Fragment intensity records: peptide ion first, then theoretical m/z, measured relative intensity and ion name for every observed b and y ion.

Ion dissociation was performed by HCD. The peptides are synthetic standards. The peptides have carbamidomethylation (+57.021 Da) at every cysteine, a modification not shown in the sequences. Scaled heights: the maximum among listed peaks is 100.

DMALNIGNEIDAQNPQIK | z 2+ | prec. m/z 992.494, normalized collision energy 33
147.113[11%] [y1]
247.075[74%] [b2]
260.197[17%] [y2]
318.112[99%] [b3]
388.255[6%] [y3]
431.196[15%] [b4]
485.308[100%] [y4]
545.239[14%] [b5]
599.351[25%] [y5]
658.323[10%] [b6]
727.410[12%] [y6]
798.447[20%] [y7]
913.474[28%] [y8]
1026.558[15%] [y9]
1071.514[4%] [b10]
1155.600[5%] [y10]
1269.643[7%] [y11]
1326.665[35%] [y12]
1439.749[7%] [y13]
1553.792[5%] [y14]

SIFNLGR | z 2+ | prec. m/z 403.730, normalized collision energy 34
175.119[49%] [y1]
201.123[18%] [b2]
232.140[7%] [y2]
345.224[13%] [y3]
459.267[25%] [y4]
606.336[100%] [y5]

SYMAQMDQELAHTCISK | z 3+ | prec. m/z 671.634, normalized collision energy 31
147.113[55%] [y1]
234.145[37%] [y2]
251.103[100%] [b2]
347.229[11%] [y3]
373.187[8%] [y6 2+]
382.143[18%] [b3]
408.705[1%] [y7 2+]
453.180[4%] [b4]
507.260[7%] [y4]
593.798[7%] [y10 2+]
608.307[21%] [y5]
651.311[4%] [y11 2+]
716.832[18%] [y12 2+]
745.366[20%] [y6]
780.861[12%] [y13 2+]
816.379[89%] [y14 2+]
827.306[1%] [b7]
881.900[30%] [y15 2+]
929.487[3%] [y8]
1058.530[15%] [y9]
1186.589[6%] [y10]
1301.615[10%] [y11]
1432.656[9%] [y12]

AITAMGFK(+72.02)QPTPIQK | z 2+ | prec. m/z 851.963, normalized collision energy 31
147.113[17%] [y1]
185.128[36%] [b2]
275.171[24%] [y2]
286.176[28%] [b3]
357.213[33%] [b4]
388.255[5%] [y3]
485.308[100%] [y4]
488.254[8%] [b5]
506.295[2%] [y8 2+]
545.275[3%] [b6]
559.289[3%] [b10 2+]
586.356[8%] [y5]
658.339[2%] [b12 2+]
673.860[1%] [y11 2+]
683.409[80%] [y6]
692.344[4%] [b7]
811.467[7%] [y7]
816.445[2%] [y14 2+]
892.460[4%] [b8]
1011.583[11%] [y8]
1020.518[1%] [b9]
1158.652[2%] [y9]
1215.673[1%] [y10]

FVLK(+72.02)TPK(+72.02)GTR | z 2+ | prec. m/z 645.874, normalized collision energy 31
175.119[55%] [y1]
247.144[70%] [b2]
276.167[2%] [y2]
315.682[2%] [y5 2+]
333.188[12%] [y3]
360.228[12%] [b3]
466.264[10%] [y7 2+]
508.295[5%] [b8 2+]
522.806[9%] [y8 2+]
533.304[8%] [y4]
630.357[100%] [y5]
661.392[1%] [b5]
731.405[78%] [y6]
758.445[1%] [b6]
931.521[49%] [y7]
1015.582[1%] [b8]
1044.605[74%] [y8]

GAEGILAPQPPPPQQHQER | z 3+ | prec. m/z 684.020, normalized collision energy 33
129.066[7%] [b2]
175.119[7%] [y1]
258.108[4%] [b3]
315.130[9%] [b4]
413.202[1%] [y6 2+]
428.214[5%] [b5]
432.220[1%] [y3]
461.728[7%] [y7 2+]
510.254[36%] [y8 2+]
541.298[2%] [b6]
558.781[27%] [y9 2+]
569.279[3%] [y4]
607.307[100%] [y10 2+]
612.335[3%] [b7]
697.338[1%] [y5]
709.388[1%] [b8]
719.863[3%] [y12 2+]
755.381[3%] [y13 2+]
825.396[1%] [y6]
922.449[8%] [y7]
1019.502[20%] [y8]
1116.554[21%] [y9]
1213.607[39%] [y10]
1341.666[1%] [y11]
1438.719[2%] [y12]

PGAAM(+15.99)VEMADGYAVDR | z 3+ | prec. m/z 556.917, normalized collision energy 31
175.119[100%] [y1]
226.119[8%] [b3]
290.146[9%] [y2]
297.156[6%] [b4]
312.161[13%] [y5 2+]
389.214[13%] [y3]
444.191[3%] [b5]
460.251[21%] [y4]
499.224[2%] [y9 2+]
543.260[4%] [b6]
563.745[4%] [y10 2+]
623.315[11%] [y5]
672.302[10%] [b7]
680.336[14%] [y6]
795.363[15%] [y7]
803.343[4%] [b8]
866.400[18%] [y8]
997.441[3%] [y9]
1046.428[2%] [b11]

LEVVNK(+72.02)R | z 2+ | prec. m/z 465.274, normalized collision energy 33
175.119[13%] [y1]
243.134[50%] [b2]
294.677[1%] [y4 2+]
342.202[5%] [b3]
344.211[1%] [y5 2+]
375.235[5%] [y2]
489.278[33%] [y3]
588.346[56%] [y4]
687.415[100%] [y5]
755.430[9%] [b6]
816.457[33%] [y6]

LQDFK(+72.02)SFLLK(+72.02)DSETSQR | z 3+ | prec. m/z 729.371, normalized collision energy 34
175.119[22%] [y1]
242.150[10%] [b2]
303.178[8%] [y2]
357.177[12%] [b3]
390.210[14%] [y3]
491.257[29%] [y4]
504.245[3%] [b4]
511.741[4%] [y8 2+]
568.283[4%] [y9 2+]
620.300[15%] [y5]
704.361[14%] [b5]
707.332[58%] [y6]
791.393[4%] [b6]
822.359[100%] [y7]
938.462[12%] [b7]
1022.475[68%] [y8]
1051.546[11%] [b8]
1135.559[30%] [y9]
1164.630[5%] [b9]
1248.643[7%] [y10]
1482.743[3%] [y12]

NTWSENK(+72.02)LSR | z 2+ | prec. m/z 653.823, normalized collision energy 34
175.119[33%] [y1]
216.098[12%] [b2]
262.151[11%] [y2]
375.235[10%] [y3]
402.177[6%] [b3]
546.278[2%] [y8 2+]
575.351[5%] [y4]
689.394[16%] [y5]
818.437[17%] [y6]
905.469[100%] [y7]
1091.548[44%] [y8]

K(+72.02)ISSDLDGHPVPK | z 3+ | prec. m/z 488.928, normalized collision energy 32
147.113[38%] [y1]
201.123[8%] [b3 2+]
244.166[100%] [y2]
289.176[3%] [y5 2+]
314.207[22%] [b2]
317.687[1%] [y6 2+]
343.234[2%] [y3]
358.695[5%] [b6 2+]
401.239[21%] [b3]
416.208[5%] [b7 2+]
431.743[37%] [y8 2+]
440.287[30%] [y4]
532.772[18%] [y10 2+]
576.288[31%] [y11 2+]
577.346[7%] [y5]
603.298[6%] [b5]
634.367[33%] [y6]
749.394[33%] [y7]
862.478[9%] [y8]
977.505[7%] [y9]
1064.537[3%] [y10]
1151.569[6%] [y11]

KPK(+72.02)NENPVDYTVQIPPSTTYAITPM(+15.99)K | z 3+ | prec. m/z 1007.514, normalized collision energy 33
147.113[11%] [y1]
226.155[6%] [b2]
391.201[23%] [y3]
392.203[4%] [b6 2+]
440.730[12%] [b7 2+]
492.249[5%] [y4]
547.777[15%] [b9 2+]
629.309[12%] [b10 2+]
661.837[59%] [y12 2+]
669.357[6%] [b5]
676.370[6%] [y6]
679.833[15%] [b11 2+]
729.367[8%] [b12 2+]
783.400[31%] [b6]
940.481[6%] [y8]
979.521[19%] [b8]
1094.548[20%] [b9]
1225.613[11%] [y11]
1257.611[11%] [b10]
1322.666[100%] [y12]
1358.659[12%] [b11]
1435.750[8%] [y13]
1457.727[16%] [b12]
1585.786[13%] [b13]
1698.870[18%] [b14]

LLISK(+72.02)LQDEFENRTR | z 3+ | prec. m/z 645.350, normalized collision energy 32
175.119[45%] [y1]
227.175[84%] [b2]
273.659[1%] [y4 2+]
276.167[5%] [y2]
338.180[9%] [y5 2+]
340.259[4%] [b3]
411.714[5%] [y6 2+]
427.292[6%] [b4]
476.236[23%] [y7 2+]
533.749[7%] [y8 2+]
546.311[1%] [y4]
597.779[3%] [y9 2+]
630.348[1%] [b10 2+]
654.321[23%] [y10 2+]
675.353[3%] [y5]
754.379[21%] [y11 2+]
797.895[91%] [y12 2+]
822.422[6%] [y6]
854.437[100%] [y13 2+]
910.979[19%] [y14 2+]
951.464[2%] [y7]
1066.491[1%] [y8]